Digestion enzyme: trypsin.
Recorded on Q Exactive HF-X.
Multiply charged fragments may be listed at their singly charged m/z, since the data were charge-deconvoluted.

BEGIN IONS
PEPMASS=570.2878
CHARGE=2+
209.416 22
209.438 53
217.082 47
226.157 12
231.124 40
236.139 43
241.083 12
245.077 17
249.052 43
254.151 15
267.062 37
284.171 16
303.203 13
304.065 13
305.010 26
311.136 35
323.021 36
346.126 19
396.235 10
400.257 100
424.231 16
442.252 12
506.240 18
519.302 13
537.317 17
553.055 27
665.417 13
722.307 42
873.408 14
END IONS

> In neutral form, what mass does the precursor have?
Taking the proton mass 1.00728 off the m/z and then multiplying by 2 gives 1138.561 Da.

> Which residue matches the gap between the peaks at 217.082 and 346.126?
Difference 129.044, in line with glutamate (E) (residue mass 129.043).

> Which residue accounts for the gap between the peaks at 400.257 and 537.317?
The match is histidine (H): gap 137.060, residue mass 137.059.

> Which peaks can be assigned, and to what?
* 303.203 = y3
* 400.257 = y4
* 537.317 = y5
* 665.417 = y6
* 217.082 = b2
* 346.126 = b3
* 722.307 = b6-H2O
* 254.151 = int. PGV

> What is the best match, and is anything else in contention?
TDEEKHPGVK (0.99)

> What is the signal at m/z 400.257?
The m/z 400.257 peak is y4, meaning the last 4 residues (PGVK), charge 1+.

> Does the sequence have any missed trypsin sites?
After K5; 1 in total.

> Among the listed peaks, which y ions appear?
y3, y4, y5 and y6.